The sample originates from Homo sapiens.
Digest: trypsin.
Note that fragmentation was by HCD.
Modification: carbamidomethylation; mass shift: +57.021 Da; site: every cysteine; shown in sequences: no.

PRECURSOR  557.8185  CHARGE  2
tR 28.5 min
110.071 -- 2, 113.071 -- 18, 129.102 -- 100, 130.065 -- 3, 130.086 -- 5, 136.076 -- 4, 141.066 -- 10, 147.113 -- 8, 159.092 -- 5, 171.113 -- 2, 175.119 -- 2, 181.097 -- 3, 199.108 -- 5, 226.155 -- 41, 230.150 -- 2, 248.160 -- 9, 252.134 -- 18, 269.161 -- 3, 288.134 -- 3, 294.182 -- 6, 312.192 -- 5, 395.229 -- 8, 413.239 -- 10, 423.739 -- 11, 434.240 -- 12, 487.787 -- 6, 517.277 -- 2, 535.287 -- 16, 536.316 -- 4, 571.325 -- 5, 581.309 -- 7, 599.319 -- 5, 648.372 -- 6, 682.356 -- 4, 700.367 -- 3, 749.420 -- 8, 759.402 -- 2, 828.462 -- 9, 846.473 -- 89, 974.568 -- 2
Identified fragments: 147.113 is y1; 248.160 is y2; 434.240 is y3; 535.287 is y4; 648.372 is y5; 749.420 is y6; 846.473 is y7; 423.739 is y7++; 974.568 is y8; 487.787 is y8++; 141.066 is b1; 269.161 is b2; 129.102 is y1-H2O; 130.086 is y1-NH3; 230.150 is y2-H2O; 517.277 is y4-H2O; 828.462 is y7-H2O; 252.134 is b2-NH3; 113.071 is a1; 171.113 is PT-CO internal; 181.097 is PT-H2O internal; 199.108 is PT internal; 226.155 is KP internal; 288.134 is TW internal; 294.182 is PTI-H2O internal; 312.192 is PTI internal; 413.239 is PTIT internal; 599.319 is PTITW internal; 700.367 is PTITWT internal; 159.092 is imm. W
Proposed peptide: (carb)-PKPTITWTK - 0.99
Mods: carbamylation on the N-terminus
Calculated monoisotopic mass: 1113.6182 Da
Error: +3.8 ppm
Share of listed intensity explained: 91%
Bonds covered: 8 of 8
Source protein: Titin (TTN, Q8WZ42)
Location: 24184-24192
Organism: Homo sapiens
Observed mass: 1113.622 Da
Residues whose order the peaks leave open: none